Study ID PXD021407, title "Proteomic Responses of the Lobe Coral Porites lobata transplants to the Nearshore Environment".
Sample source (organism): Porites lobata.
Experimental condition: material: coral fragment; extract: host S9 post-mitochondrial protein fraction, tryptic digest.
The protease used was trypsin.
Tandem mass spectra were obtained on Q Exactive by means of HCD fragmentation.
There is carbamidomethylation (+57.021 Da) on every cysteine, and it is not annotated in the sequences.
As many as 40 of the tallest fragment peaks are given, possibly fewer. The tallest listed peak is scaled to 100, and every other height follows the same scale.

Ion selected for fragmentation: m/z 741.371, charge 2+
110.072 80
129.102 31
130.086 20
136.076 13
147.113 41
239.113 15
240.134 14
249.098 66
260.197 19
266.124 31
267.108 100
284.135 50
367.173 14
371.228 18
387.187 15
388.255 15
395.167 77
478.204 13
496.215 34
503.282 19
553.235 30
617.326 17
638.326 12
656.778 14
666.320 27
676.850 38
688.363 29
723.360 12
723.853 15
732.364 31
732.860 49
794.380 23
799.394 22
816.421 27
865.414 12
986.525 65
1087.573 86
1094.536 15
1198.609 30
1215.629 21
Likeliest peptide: [Acetyl]-SHQTGIQANDQLK
Conf.: confident
PTMs: acetylation on the N-terminus; Share of listed intensity explained: 88%; Bond coverage: 12 of 12; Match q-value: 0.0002; Source protein: ADF-H domain-containing protein (PLOB_00006781, A0ABN8QHF5); Residues: 2-14; Species: Porites lobata; Precursor neutral mass: 1480.727 Da
Fragment matches:
mz,ion
110.072,H immonium
129.102,y1-H2O
130.086,y1-NH3
147.113,y1
239.113,a2
249.098,b2-H2O
260.197,y2
266.124,HQ internal
267.108,b2
367.173,a3
371.228,y3-NH3
388.255,y3
395.167,b3
478.204,b4-H2O
496.215,b4
503.282,y4
553.235,b5
617.326,y5
638.326,a6
666.320,b6
676.850,y12++
688.363,y6
732.364,precursor-H2O++
732.860,precursor-NH3++
794.380,b7
799.394,y7-NH3
816.421,y7
865.414,b8
986.525,y9
1087.573,y10
1198.609,y11-NH3
1215.629,y11